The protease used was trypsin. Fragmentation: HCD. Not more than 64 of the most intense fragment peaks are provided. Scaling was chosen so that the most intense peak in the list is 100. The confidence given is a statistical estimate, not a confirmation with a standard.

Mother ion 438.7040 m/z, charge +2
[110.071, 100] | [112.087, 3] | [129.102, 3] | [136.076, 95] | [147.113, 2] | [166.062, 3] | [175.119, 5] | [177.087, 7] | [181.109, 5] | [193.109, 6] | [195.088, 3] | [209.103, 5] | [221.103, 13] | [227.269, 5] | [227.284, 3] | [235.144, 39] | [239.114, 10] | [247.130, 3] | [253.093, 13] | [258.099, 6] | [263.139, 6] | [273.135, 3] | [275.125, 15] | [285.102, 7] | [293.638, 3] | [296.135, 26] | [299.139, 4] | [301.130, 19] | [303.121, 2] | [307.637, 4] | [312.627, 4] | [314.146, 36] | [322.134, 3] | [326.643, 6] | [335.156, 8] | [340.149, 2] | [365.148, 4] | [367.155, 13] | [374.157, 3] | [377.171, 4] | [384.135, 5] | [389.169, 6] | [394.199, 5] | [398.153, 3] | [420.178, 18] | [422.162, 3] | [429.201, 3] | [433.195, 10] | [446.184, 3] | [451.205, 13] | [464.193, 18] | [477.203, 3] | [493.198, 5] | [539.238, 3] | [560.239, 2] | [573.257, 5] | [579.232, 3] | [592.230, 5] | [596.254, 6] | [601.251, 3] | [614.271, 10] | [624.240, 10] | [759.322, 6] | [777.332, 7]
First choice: VYYHHTG, probability 0.98
Elemental formula: C41H53N11O11
Calculated mass: 875.3926 Da
Precursor mass error: +1.0 ppm
Share of listed intensity explained: 69%
Backbone bonds with an ion: 5 of 6
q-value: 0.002
What each peak is:
[110.071, 100] <imm. H> | [112.087, 3] <?> | [129.102, 3] <?> | [136.076, 95] <imm. Y> | [147.113, 2] <?> | [166.062, 3] <?> | [175.119, 5] <?> | [177.087, 7] <y2> | [181.109, 5] <?> | [193.109, 6] <?> | [195.088, 3] <?> | [209.103, 5] <?> | [221.103, 13] <HT-H2O internal> | [227.269, 5] <?> | [227.284, 3] <?> | [235.144, 39] <a2> | [239.114, 10] <HT internal> | [247.130, 3] <HH-CO internal> | [253.093, 13] <?> | [258.099, 6] <?> | [263.139, 6] <b2> | [273.135, 3] <YH-CO internal> | [275.125, 15] <HH internal> | [285.102, 7] <?> | [293.638, 3] <?> | [296.135, 26] <y3-H2O> | [299.139, 4] <?> | [301.130, 19] <YH internal> | [303.121, 2] <?> | [307.637, 4] <y5 2+> | [312.627, 4] <?> | [314.146, 36] <y3> | [322.134, 3] <?> | [326.643, 6] <?> | [335.156, 8] <?> | [340.149, 2] <?> | [365.148, 4] <?> | [367.155, 13] <?> | [374.157, 3] <?> | [377.171, 4] <?> | [384.135, 5] <?> | [389.169, 6] <y6 2+> | [394.199, 5] <?> | [398.153, 3] <?> | [420.178, 18] <?> | [422.162, 3] <?> | [429.201, 3] <?> | [433.195, 10] <y4-H2O> | [446.184, 3] <?> | [451.205, 13] <y4> | [464.193, 18] <YYH internal> | [477.203, 3] <?> | [493.198, 5] <?> | [539.238, 3] <YHHT internal> | [560.239, 2] <?> | [573.257, 5] <?> | [579.232, 3] <?> | [592.230, 5] <?> | [596.254, 6] <y5-H2O> | [601.251, 3] <YYHH internal> | [614.271, 10] <y5> | [624.240, 10] <?> | [759.322, 6] <y6-H2O> | [777.332, 7] <y6>